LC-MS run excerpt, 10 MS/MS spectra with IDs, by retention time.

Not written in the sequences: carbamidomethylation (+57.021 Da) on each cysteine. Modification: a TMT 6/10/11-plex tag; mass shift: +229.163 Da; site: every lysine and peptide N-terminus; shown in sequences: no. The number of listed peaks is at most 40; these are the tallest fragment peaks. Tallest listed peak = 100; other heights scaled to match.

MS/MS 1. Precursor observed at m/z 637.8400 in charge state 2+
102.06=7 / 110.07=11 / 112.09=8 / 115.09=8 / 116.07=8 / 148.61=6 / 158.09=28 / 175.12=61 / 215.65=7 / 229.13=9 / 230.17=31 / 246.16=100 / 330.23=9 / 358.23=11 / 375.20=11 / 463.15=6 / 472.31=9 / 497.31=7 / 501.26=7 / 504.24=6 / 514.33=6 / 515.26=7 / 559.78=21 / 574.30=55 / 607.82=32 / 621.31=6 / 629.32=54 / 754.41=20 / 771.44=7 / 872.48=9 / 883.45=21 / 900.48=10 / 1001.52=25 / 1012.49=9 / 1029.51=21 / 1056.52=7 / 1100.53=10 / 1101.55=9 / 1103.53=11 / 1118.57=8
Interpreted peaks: 102.06: imm. E, 112.09: imm. R-NH3, 158.09: y1-NH3, 175.12: y1, 229.13: y2-NH3, 230.17: whole tag, 246.16: y2, 330.23: a1, 358.23: b1, 375.20: y3, 497.31: b2-NH3, 504.24: y4, 514.33: b2, 515.26: b6²⁺, 629.32: p-NH3²⁺, 754.41: b4-NH3, 771.44: b4, 872.48: a5, 883.45: b5-NH3, 900.48: b5, 1001.52: a6, 1012.49: b6-NH3, 1029.51: b6
Sequences that fit:
1) QRQEEEAR (0.99)
Elemental formula: C48[13C]4H88N17[15N]O19; Matched intensity: 68%

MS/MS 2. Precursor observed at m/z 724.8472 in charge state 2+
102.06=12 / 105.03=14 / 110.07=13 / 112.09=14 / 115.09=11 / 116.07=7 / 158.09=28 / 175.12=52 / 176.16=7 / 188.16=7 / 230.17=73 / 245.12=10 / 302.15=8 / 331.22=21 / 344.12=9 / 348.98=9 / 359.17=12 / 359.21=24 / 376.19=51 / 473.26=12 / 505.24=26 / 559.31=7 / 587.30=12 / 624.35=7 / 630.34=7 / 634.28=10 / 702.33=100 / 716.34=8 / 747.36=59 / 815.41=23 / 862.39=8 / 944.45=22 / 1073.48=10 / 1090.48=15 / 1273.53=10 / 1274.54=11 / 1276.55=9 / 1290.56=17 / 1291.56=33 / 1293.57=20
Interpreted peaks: 102.06: imm. E, 112.09: imm. R-NH3, 158.09: y1-NH3, 175.12: y1, 230.17: whole tag, 245.12: y2-NH3, 302.15: y3-NH3, 331.22: a1, 344.12: int NND, 359.17: y4-NH3, 359.21: b1, 376.19: y4, 473.26: b2, 505.24: y5, 559.31: a3, 587.30: b3, 634.28: y6, 702.33: b4, 716.34: p-NH3²⁺, 747.36: y7, 815.41: b5, 862.39: y8, 944.45: b6, 1090.48: y10
Sequences that fit:
1) ENNDIEEGGSR (0.99)
Elemental formula: C54[13C]4H94N17[15N]O25; Matched intensity: 76%

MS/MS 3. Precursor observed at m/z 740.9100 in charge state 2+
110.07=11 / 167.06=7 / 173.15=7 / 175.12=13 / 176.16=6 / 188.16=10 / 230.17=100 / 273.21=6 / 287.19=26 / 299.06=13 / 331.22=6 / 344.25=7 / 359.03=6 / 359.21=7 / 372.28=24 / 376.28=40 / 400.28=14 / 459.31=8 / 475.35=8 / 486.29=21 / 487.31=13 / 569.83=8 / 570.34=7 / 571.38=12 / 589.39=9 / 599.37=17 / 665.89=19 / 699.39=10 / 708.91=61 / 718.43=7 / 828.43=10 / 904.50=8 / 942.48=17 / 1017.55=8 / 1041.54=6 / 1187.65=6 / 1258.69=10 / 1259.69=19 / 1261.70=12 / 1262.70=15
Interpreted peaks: 230.17: whole tag, 287.19: b1, 372.28: a2, 376.28: y1, 400.28: b2, 459.31: a3, 475.35: y2, 487.31: b3, 571.38: y3-H2O, 589.39: y3, 699.39: b5-CH4SO, 708.91: p-CH4SO²⁺, 718.43: y4, 828.43: b6-CH4SO, 942.48: b7-CH4SO, 1017.55: y7-CH4SO, 1041.54: b8-CH4SO
Sequences that fit:
1) GISM[Oxidation]EENVK (0.99)
Elemental formula: C57[13C]8H111N13[15N]2O21S; Matched intensity: 61%

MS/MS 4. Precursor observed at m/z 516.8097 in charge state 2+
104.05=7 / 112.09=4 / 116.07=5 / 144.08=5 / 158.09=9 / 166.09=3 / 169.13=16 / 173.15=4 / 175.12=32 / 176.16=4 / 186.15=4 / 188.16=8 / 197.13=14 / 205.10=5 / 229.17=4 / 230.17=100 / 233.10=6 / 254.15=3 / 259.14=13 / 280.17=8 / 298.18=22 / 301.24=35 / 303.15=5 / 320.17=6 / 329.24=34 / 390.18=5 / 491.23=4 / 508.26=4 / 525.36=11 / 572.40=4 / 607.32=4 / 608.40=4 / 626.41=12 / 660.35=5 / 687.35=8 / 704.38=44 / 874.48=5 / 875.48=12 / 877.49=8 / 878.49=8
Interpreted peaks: 104.05: imm. M, 112.09: imm. R-NH3, 158.09: y1-NH3, 169.13: int PV-CO, 175.12: y1, 197.13: int PV, 205.10: int TM-CO, 230.17: whole tag, 233.10: int TM, 259.14: y2-NH3, 280.17: int PVT-H2O, 298.18: int PVT, 301.24: a1, 329.24: b1, 390.18: y3-NH3, 491.23: y4-NH3, 508.26: y4, 525.36: b3, 607.32: y5, 608.40: b4-H2O, 626.41: b4, 687.35: y6-NH3, 704.38: y6
Sequences that fit:
1) VPVTMTR (0.99)
Elemental formula: C42[13C]4H82N11[15N]O12S; Matched intensity: 81%

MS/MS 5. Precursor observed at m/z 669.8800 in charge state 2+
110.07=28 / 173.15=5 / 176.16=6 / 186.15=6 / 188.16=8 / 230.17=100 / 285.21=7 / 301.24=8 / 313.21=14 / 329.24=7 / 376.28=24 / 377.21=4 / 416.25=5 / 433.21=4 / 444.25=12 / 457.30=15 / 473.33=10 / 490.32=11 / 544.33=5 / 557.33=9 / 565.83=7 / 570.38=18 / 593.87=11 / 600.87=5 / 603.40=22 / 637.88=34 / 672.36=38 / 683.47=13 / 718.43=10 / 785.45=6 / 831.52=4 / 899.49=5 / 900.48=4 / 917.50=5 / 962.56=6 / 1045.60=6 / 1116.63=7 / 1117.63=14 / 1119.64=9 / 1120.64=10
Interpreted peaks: 230.17: whole tag, 376.28: y1, 377.21: b1, 444.25: b2-CH4SO, 490.32: y2, 557.33: b3-CH4SO, 603.40: y3, 637.88: p-CH4SO²⁺, 672.36: b4-CH4SO, 718.43: y4, 785.45: b5-CH4SO, 831.52: y5, 899.49: b6-CH4SO, 962.56: y6
Sequences that fit:
1) M[Oxidation]MLDLNK (0.99)
Elemental formula: C52[13C]8H105N11[15N]2O16S2; Matched intensity: 55%

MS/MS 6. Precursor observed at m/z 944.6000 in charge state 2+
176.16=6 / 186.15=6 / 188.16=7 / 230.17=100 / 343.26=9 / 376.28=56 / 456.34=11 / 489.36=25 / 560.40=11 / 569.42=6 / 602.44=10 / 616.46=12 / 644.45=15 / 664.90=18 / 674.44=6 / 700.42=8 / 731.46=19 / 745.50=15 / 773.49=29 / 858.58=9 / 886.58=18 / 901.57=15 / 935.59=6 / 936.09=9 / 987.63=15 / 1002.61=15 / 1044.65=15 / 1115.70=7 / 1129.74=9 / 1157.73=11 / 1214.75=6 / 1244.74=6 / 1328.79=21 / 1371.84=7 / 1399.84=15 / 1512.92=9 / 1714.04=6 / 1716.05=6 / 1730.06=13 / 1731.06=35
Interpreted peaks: 230.17: whole tag, 376.28: y1, 489.36: y2, 560.40: y3, 616.46: a2, 644.45: b2, 664.90: b9²⁺, 674.44: y4, 700.42: b10²⁺, 731.46: y5, 745.50: a3, 773.49: b3, 858.58: a4, 886.58: b4, 901.57: y7, 935.59: p-H2O²⁺, 936.09: p-NH3²⁺, 987.63: b5, 1002.61: y8, 1044.65: b6, 1115.70: y9, 1129.74: a7, 1157.73: b7, 1214.75: b8, 1244.74: y10, 1328.79: b9, 1371.84: a10, 1399.84: b10, 1512.92: b11
Sequences that fit:
1) GKELTGLGNALK (0.99)
Elemental formula: C76[13C]12H153N18[15N]3O23; Matched intensity: 81%

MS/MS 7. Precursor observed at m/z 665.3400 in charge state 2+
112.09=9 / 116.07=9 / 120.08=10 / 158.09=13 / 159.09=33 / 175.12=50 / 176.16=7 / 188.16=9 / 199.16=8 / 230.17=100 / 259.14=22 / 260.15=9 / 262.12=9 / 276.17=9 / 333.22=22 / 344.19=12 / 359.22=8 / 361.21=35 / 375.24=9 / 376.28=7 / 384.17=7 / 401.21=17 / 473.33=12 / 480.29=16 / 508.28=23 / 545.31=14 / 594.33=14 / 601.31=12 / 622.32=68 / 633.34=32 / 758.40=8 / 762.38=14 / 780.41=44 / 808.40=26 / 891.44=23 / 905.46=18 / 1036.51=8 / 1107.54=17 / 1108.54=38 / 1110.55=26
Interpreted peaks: 112.09: imm. R-NH3, 120.08: imm. F, 158.09: y1-NH3, 159.09: imm. W, 175.12: y1, 230.17: whole tag, 259.14: y2-NH3, 262.12: int FN, 276.17: y2, 333.22: a1, 361.21: b1, 375.24: y3, 480.29: a2, 508.28: b2, 594.33: a3, 622.32: b3, 633.34: p-CH4SO²⁺, 758.40: y6-CH4SO, 780.41: a4, 808.40: b4, 891.44: b5-CH4SO, 905.46: y7-CH4SO
Sequences that fit:
1) MFNWM[Oxidation]VTR (0.99)
Elemental formula: C57[13C]4H93N14[15N]O14S2; Matched intensity: 72%

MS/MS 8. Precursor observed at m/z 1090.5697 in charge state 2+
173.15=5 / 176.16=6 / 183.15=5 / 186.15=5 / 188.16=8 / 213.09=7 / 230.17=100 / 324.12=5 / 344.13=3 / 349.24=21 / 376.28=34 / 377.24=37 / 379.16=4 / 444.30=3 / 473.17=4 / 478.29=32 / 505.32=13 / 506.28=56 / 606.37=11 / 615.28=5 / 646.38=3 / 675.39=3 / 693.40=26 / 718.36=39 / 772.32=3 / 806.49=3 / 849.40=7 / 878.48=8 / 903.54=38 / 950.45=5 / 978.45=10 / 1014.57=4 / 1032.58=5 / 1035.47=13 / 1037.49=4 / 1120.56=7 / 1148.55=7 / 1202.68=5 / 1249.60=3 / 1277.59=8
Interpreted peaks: 213.09: int PD, 230.17: whole tag, 344.13: int PDM, 349.24: a1, 376.28: y1, 377.24: b1, 473.17: int EPDM, 478.29: a2, 505.32: y2, 506.28: b2, 606.37: y3, 675.39: y4-H2O, 693.40: y4, 718.36: b4, 806.49: y5, 849.40: b5, 903.54: y6, 950.45: a6, 978.45: b6, 1014.57: y7-H2O, 1032.58: y7, 1035.47: b7, 1120.56: a8, 1148.55: b8, 1202.68: y9, 1249.60: a9, 1277.59: b9
Sequences that fit:
1) FEPDMEGLEPISTEK (0.99)
Elemental formula: C91[13C]8H156N18[15N]2O32S; Matched intensity: 89%

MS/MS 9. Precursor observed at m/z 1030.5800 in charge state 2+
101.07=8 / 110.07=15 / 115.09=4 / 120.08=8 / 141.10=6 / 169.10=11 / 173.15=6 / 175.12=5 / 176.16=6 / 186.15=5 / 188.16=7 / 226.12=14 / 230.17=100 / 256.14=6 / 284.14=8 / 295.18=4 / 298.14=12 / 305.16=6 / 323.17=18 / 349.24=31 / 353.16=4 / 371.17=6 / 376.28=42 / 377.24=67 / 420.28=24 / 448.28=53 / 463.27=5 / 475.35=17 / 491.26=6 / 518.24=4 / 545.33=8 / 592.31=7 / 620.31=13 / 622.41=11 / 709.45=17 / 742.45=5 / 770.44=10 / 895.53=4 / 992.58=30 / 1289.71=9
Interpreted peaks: 101.07: imm. Q, 120.08: imm. F, 141.10: int AP-CO, 169.10: int AP, 226.12: int PQ, 230.17: whole tag, 256.14: int PW-CO, 284.14: int PW, 298.14: int PAE, 323.17: int PPQ, 349.24: a1, 353.16: int PWS-H2O, 371.17: int PWS, 376.28: y1, 377.24: b1, 420.28: a2, 448.28: b2, 475.35: y2, 491.26: int PPQPA, 518.24: int PWSF, 545.33: b3, 620.31: int PPQPAE, 622.41: y3, 709.45: y4, 742.45: a5, 770.44: b5, 895.53: y5, 992.58: y6, 1289.71: y9
Sequences that fit:
1) FAPPQPAEPWSFVK isolated at M+1 (0.90)
Elemental formula: C95[13C]8H149N19[15N]2O23; Matched intensity: 89%

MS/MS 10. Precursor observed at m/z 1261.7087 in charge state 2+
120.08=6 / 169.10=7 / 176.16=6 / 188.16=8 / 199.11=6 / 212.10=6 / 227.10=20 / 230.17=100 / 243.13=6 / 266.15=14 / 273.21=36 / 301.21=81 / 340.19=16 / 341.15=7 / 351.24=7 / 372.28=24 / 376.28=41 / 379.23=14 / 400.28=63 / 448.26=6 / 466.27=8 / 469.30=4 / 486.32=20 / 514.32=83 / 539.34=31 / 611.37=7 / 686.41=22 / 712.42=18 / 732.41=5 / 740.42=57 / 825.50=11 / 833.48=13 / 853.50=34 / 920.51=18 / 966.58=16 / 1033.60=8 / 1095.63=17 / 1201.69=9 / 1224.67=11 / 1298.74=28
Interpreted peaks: 120.08: imm. F, 169.10: int PA, 199.11: int PE-CO, 212.10: int NP, 227.10: int PE, 230.17: whole tag, 243.13: int EL, 266.15: int PPA, 273.21: a1, 301.21: b1, 340.19: int PEL, 341.15: int NPE, 372.28: a2, 376.28: y1, 379.23: int PPAL, 400.28: b2, 466.27: int PPALS, 486.32: a3, 514.32: b3, 539.34: y2, 611.37: b4, 686.41: y3, 712.42: a5, 740.42: b5, 825.50: a6, 833.48: y4, 853.50: b6, 920.51: y5, 966.58: b7, 1033.60: y6, 1095.63: b8, 1201.69: y8, 1224.67: b9, 1298.74: y9
Sequences that fit:
1) AVNPELLEEPPALSFFYK (0.99)
Elemental formula: C115[13C]8H186N22[15N]2O32; Matched intensity: 96%

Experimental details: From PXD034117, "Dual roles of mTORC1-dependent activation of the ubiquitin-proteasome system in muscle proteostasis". Sample: Mus musculus. Conditions of this sample: material: skeletal muscle. Proteins were cut into peptides with trypsin. Instrument used: Q Exactive HF.